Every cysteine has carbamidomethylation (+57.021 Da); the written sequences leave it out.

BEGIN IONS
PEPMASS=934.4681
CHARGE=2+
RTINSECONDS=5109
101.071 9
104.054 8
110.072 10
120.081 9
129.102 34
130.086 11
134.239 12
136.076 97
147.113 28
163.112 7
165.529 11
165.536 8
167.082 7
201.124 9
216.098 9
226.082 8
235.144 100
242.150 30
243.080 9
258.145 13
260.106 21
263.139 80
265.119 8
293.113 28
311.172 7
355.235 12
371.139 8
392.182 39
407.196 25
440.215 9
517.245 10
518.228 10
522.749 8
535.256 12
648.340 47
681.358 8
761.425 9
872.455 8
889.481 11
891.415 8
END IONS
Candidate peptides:
  VYEMQNTIQILQMEK [high]
Modifications: none
Chemical formula: C81H134N20O26S2
Monoisotopic mass: 1866.9220 Da
Precursor mass error: -0.2 ppm
Intensity explained: 83%
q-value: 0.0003
From protein: Thyroid hormone receptor interactor 11 (Trip11, B2RY51)
Taxon: Mus musculus
Measured neutral mass: 1866.922 Da
Order taken from the database: V1-Y2, M4-I8, M13-E14
Fragment matches: {"Q immonium": 101.071, "M immonium": 104.054, "y(1)-H2O": 129.102, "y(1)-NH3": 130.086, "Y immonium": 136.076, "y(1)": 147.113, "NT internal": 216.098, "a(2)": 235.144, "IQ internal": 242.150, "y(2)-H2O": 258.145, "MQ internal": 260.106, "b(2)": 263.139, "YE-CO internal": 265.119, "YE internal": 293.113, "IQI internal": 355.235, "b(3)": 392.182, "y(3)": 407.196, "y(4)-H2O": 517.245, "y(4)-NH3": 518.228, "y(4)": 535.256, "y(5)": 648.340, "y(6)": 761.425, "y(7)-NH3": 872.455, "y(7)": 889.481}

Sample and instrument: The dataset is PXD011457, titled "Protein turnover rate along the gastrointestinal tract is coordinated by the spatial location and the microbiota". Species sampled: Mus musculus. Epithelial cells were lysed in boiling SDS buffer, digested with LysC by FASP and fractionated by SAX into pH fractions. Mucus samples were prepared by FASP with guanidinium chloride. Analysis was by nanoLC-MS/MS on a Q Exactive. Experimental condition: fraction: SAX fraction pH 3. Tandem mass spectra were obtained by HCD.